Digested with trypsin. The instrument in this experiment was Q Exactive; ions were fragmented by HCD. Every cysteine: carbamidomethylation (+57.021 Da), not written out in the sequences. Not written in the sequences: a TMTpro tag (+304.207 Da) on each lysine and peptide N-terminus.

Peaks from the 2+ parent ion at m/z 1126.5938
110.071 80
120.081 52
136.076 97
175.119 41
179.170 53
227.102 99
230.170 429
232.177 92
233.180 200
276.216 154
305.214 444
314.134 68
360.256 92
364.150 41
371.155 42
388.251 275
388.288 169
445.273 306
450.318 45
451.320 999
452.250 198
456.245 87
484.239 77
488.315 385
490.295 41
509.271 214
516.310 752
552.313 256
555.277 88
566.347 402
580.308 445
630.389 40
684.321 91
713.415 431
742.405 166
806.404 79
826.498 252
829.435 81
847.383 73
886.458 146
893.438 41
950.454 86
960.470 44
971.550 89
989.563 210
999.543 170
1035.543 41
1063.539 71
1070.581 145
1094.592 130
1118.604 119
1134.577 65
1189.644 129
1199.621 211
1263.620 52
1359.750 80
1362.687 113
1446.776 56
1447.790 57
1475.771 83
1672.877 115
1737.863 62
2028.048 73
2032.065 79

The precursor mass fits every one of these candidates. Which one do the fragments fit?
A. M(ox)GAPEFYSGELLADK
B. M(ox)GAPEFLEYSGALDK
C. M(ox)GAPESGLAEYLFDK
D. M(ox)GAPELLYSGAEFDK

M(ox)GAPESGLAEYLFDK, candidate C. b and y ions that find a matching peak: 8 for A, 8 for B, 19 for C and 9 for D.

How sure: 99%
Assignments:
- y1, 451.32
- y2, 566.35
- y3, 713.42
- y4, 826.50
- y5, 989.56
- y6, 1118.60
- y7, 1189.64
- y9, 1359.75
- y10, 1446.78
- y12, 1672.88
- b1, 452.25
- b2, 509.27
- b3, 580.31
- b5, 806.40
- b6, 893.44
- b7, 950.45
- b8, 1063.54
- b9, 1134.58
- b10, 1263.62
- y5-H2O, 971.55
- b2-CH4SO, 445.27
- b3-CH4SO, 516.31
- b5-CH4SO, 742.41
- b6-CH4SO, 829.44
- b7-CH4SO, 886.46
- b8-CH4SO, 999.54
- b9-CH4SO, 1070.58
- b10-CH4SO, 1199.62
- b11-CH4SO, 1362.69
- b12-CH4SO, 1475.77
- b14-CH4SO, 1737.86
- a3, 552.31
- a8, 1035.54
- p-CH4SO++, 1094.59
- int PE, 227.10
- int PES, 314.13
- int AEY, 364.15
- int PESG, 371.16
- int PESGL, 484.24
- int PESGLA, 555.28
- imm(F), 120.08
- imm(Y), 136.08
- cleaved tag, 305.21
- y10 isotope, 1447.79